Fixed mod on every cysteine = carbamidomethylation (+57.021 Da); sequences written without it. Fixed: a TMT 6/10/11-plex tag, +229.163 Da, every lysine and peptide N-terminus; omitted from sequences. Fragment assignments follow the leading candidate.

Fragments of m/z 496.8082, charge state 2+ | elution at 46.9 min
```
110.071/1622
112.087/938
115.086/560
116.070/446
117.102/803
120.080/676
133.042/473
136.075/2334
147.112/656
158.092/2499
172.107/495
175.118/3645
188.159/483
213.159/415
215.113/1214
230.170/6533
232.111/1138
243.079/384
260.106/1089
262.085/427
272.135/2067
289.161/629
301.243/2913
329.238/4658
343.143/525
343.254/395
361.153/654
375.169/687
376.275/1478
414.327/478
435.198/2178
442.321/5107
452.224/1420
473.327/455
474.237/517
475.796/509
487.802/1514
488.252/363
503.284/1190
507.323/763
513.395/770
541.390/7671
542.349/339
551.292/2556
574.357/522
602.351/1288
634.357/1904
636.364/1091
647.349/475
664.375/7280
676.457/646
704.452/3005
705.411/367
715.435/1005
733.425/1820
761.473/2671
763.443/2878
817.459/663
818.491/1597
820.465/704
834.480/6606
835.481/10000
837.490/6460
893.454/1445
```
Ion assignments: y1 +R = 175.118, y3 +GG = 289.161, y4 +Y = 452.224, y5 +V = 551.292, y6 +L = 664.375, b1 +V = 329.238, b2 +L = 442.321, b3 +V = 541.390, b4 +Y = 704.452, b5 +G = 761.473, b6 +G = 818.491, y1-NH3 = 158.092, y2-NH3 = 215.113, y3-NH3 = 272.135, y4-NH3 = 435.198, y6-NH3 = 647.349, a1 = 301.243, a2 = 414.327, a3 = 513.395, a4 = 676.457, p-H2O++ = 487.802, int(LV) = 213.159, Imm-R-NH3 = 112.087, Imm-Y = 136.075, tag ion = 230.170
Leading candidate: VLVYGGR [high]
Mods: only the fixed ones
Chemical formula: C43[13C]4H78N11[15N]O11
Precursor mass error: +0.1 ppm
Backbone bonds with an ion: 6 of 6
Source protein: Dihydropteridine reductase (QDPR, A0ABI7Z0V0)
Protein positions: 11-17
Organism: Felis catus
Precursor neutral mass: 991.602 Da

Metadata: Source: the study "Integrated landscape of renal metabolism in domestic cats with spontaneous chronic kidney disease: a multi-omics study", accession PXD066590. Derived from Felis catus. The sample: material: kidney cortex. The proteins had been digested by trypsin. The instrument in this experiment was Orbitrap Fusion Lumos.